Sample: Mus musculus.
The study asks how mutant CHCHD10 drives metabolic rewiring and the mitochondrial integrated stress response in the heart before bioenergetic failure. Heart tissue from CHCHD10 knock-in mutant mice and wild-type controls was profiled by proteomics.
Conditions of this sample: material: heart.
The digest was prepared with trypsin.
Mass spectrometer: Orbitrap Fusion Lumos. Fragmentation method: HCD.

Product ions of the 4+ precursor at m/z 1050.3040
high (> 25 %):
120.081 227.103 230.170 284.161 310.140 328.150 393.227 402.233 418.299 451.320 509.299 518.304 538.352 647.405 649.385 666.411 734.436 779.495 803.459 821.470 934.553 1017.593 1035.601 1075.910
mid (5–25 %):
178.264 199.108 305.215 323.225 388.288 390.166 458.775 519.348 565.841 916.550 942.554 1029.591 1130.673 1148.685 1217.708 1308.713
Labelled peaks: 451.32 y1, 538.35 y2, 666.41 y3, 779.50 y4, 942.55 y5, 1029.59 y6, 418.30 b1, 519.35 b2, 647.41 b3, 734.44 b4, 821.47 b5, 934.55 b6, 1035.60 b7, 1148.69 b8, 1308.71 b9, 649.39 y3-NH3, 803.46 b5-H2O, 916.55 b6-H2O, 1017.59 b7-H2O, 1130.67 b8-H2O, 199.11 internal-PE-CO, 227.10 internal-PE, 390.17 internal-PEY, 120.08 immonium F, 305.22 cleaved tag
Putative IDs:
  (tmtpro)-ITQSSLTIC(cam)FPEYTGANK(tmtpro)YDEAASYIQSK(tmtpro) - 99%
Modifications: a TMTpro tag on the N-terminus, carbamidomethylation on C9, a TMTpro tag on K18 and a TMTpro tag on K29
Formula: C169[13C]21H296N38[15N]6O59S
Error: +2.6 ppm
Share of listed intensity explained: 69%
Bonds covered: 15 of 28
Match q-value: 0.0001
Protein match: Guanine nucleotide-binding protein G(i) subunit alpha-2 (Gnai2, P08752)
Position in protein: 279-307
Observed mass: 4197.187 Da
Order not fixed by the main ion series: F10-A23